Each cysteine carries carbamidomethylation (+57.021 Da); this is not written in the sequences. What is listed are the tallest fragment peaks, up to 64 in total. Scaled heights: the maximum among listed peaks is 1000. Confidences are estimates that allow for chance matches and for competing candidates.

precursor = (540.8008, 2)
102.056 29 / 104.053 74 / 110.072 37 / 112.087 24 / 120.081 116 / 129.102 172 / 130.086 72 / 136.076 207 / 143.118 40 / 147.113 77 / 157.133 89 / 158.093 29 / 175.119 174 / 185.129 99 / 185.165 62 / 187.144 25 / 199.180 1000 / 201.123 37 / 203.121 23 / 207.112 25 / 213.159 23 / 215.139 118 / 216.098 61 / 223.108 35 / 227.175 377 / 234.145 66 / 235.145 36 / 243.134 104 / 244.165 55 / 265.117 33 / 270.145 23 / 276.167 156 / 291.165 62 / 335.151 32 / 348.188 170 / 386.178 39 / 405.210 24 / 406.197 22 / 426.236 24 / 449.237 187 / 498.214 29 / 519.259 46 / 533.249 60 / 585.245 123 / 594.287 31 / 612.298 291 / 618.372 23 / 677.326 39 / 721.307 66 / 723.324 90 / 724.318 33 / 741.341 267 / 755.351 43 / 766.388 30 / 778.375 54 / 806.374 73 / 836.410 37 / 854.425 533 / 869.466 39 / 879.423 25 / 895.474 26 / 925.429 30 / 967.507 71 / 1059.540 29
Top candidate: LLLEYTGGSK
P(correct): 99%
Lower-ranked matches: n/a
Modified residues: none
Matched intensity: 67%
Bonds covered: 9 of 9
Protein match: Cation-independent mannose-6-phosphate receptor isoform X1 (LOC106571395, A0A1S3M9P5)
Organism: Salmo salar
Observed mass: 1079.587 Da
Order not shown by the fragments: none
Fragment matches:
102.056 imm E
129.102 y(1)-18
130.086 y(1)-17
136.076 imm Y
147.113 y(1)
199.180 a(2)
215.139 internal LE-28
216.098 internal TGG
227.175 b(2)
234.145 y(2)
243.134 internal LE
265.117 internal YT
291.165 y(3)
348.188 y(4)
406.197 internal LEY
449.237 y(5)
594.287 y(6)-18
612.298 y(6)
723.324 y(7)-18
724.318 y(7)-17
741.341 y(7)
836.410 y(8)-18
854.425 y(8)
967.507 y(9)

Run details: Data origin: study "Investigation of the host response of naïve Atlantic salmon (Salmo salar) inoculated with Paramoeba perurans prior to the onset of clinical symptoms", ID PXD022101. Species of origin: Salmo salar. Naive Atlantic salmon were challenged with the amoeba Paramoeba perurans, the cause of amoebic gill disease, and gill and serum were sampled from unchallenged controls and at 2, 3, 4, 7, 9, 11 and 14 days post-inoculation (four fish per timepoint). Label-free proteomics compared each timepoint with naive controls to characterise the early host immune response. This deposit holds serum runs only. Conditions of this sample: material: blood serum. Digestion was done with trypsin. Measured on Q Exactive (HCD).